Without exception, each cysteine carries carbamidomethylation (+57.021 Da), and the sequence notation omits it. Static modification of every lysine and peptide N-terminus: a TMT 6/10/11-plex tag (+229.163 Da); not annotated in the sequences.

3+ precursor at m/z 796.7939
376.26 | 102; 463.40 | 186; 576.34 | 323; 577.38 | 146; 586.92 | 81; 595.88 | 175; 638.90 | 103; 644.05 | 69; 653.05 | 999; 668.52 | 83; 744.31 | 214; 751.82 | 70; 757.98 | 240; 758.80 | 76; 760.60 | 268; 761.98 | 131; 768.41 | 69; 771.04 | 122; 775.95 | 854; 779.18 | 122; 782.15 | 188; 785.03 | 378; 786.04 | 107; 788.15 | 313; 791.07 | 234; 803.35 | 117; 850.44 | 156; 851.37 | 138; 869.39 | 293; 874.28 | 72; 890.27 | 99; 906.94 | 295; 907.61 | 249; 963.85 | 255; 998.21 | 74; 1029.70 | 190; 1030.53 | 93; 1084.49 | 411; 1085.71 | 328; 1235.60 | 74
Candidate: TPAPATTPSHNPLANILSK
Probability: 0.99
Modified residues: only the fixed ones; Elemental formula: C101[13C]8H180N26[15N]2O31; Calculated monoisotopic mass: 2387.3578 Da; Precursor error: +0.8 ppm; Matched intensity: 56%; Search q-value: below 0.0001; From protein: Regulation of nuclear pre-mRNA domain-containing protein 2 (Rprd2, Q6NXI6); Location: 514-532; Species: Mus musculus
Fragment ions: 653.05 b11++, 1084.49 y8, 576.34 y3, 906.94 b16++, 869.39 b7, 760.60 y12++, 963.85 b17++, 757.98 b13++, 791.07 p-H2O+++, 1029.70 y18++, 463.40 y2, 595.88 b10++, 850.44 b15++, 577.38 y3 13C, 803.35 y5, 376.26 y1, 668.52 y10++, 586.92 b10-H2O++, 998.21 b18-H2O++, 874.28 y6, 768.41 b6

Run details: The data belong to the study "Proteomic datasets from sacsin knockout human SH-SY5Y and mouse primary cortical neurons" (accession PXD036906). The sample was prepared from Mus musculus. Digest: trypsin. Which fragmentation method? CID. Expect fragment mass errors of up to 0.5 m/z.